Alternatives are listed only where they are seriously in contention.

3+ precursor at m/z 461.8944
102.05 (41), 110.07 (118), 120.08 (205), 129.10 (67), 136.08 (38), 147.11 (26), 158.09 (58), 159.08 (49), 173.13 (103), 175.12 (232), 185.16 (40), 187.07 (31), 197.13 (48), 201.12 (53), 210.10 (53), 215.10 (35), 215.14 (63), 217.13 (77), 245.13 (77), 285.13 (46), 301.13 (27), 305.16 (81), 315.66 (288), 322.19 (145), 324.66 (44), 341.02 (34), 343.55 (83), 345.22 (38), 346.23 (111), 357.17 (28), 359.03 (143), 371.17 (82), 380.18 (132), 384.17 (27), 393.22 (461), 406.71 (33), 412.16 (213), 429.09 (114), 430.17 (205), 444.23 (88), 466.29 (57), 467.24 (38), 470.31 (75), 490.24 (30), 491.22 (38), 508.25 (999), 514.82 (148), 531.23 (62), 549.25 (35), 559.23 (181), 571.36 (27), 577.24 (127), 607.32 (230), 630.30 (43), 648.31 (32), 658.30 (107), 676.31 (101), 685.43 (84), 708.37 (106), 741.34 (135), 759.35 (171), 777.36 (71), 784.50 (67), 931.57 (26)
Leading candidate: EYHFVTVDAFR, confident, 99%
Modified residues: none | Molecular formula: C65H90N16O18 | Calculated monoisotopic mass: 1382.6619 Da | Precursor error: -0.4 ppm | Organism: Cupriavidus necator | Residues whose order the peaks leave open: E1-H3
Fragment annotation:
- a1+, 102.05
- imm. H, 110.07
- imm. F, 120.08
- imm. Y, 136.08
- y1-NH3+, 158.09
- internal DA-CO, 159.08
- internal VT-CO, 173.13
- y1+, 175.12
- internal DA, 187.07
- internal VT, 201.12
- internal VD, 215.10
- internal HF, 285.13
- internal YH, 301.13
- y2-NH3+, 305.16
- y2+, 322.19
- b6-H2O++, 380.18
- y3+, 393.22
- b3-H2O+, 412.16
- b3+, 430.17
- y4-H2O+, 490.24
- y4-NH3+, 491.22
- y4+, 508.25
- a4+, 549.25
- b4-H2O+, 559.23
- b4+, 577.24
- y5+, 607.32
- a5+, 648.31
- b5-H2O+, 658.30
- b5+, 676.31
- y6+, 708.37
- b6-H2O+, 759.35
- b6+, 777.36

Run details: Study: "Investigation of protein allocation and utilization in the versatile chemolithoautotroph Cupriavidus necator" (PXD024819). The sample analysed here came from Cupriavidus necator H16. Sample conditions: strain: H16 (DSM 428); genome: GCA_000009285.2; material: whole cells; setting: chemostat steady state; medium: minimal medium, ammonium limitation (fructose carbon source); dilution rate: 0.20 per hour. The peptides result from digestion with trypsin. MS/MS on Q Exactive HF, fragmentation by HCD.